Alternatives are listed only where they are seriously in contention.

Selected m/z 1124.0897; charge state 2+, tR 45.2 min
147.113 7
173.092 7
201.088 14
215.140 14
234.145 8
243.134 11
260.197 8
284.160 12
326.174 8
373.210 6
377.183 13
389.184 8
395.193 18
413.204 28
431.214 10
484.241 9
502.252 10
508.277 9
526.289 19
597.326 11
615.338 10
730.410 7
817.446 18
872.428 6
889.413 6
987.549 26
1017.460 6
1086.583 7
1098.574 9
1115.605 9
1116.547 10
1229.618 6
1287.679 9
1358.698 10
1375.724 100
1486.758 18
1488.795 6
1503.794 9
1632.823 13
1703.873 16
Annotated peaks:
ion	m/z
y1	147.11
internal AE-CO	173.09
internal AE	201.09
a2	215.14
b2	243.13
y2	260.20
b3-H2O	326.17
internal TSLA	373.21
internal QPY	389.18
b4-H2O	413.20
b4	431.21
b5-H2O	526.29
b6-H2O	597.33
b6	615.34
y6	730.41
y7	817.45
y9	987.55
y10-NH3	1098.57
y10	1115.61
y12-NH3	1358.70
y12	1375.72
y13-NH3	1486.76
y13	1503.79
y14	1632.82
y15	1703.87
Proposed peptides:
* EITSLAEQPYQGLSNEQVLK - 0.90
Chemical formula: C98H159N25O35
Calculated monoisotopic mass: 2246.1430 Da
Intensity explained: 75%
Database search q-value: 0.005
Protein: Insulin receptor (INSR, P06213)
Taxon: Homo sapiens
Neutral mass: 2246.165 Da
Order not fixed by the main ion series: E1-I2, T3-S4, P9-Y10, G12-L13, N15-V18

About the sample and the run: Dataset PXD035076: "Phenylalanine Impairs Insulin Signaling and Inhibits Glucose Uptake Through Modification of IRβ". Species: Homo sapiens. Sample details: strain: HepG2; material: cells; genotype: ectopic expression of FLAG-tagged insulin receptor; extract: anti-FLAG immunoprecipitation of insulin receptor, on-bead trypsin digest. Digest: trypsin. These are HCD spectra acquired on Orbitrap Fusion Lumos.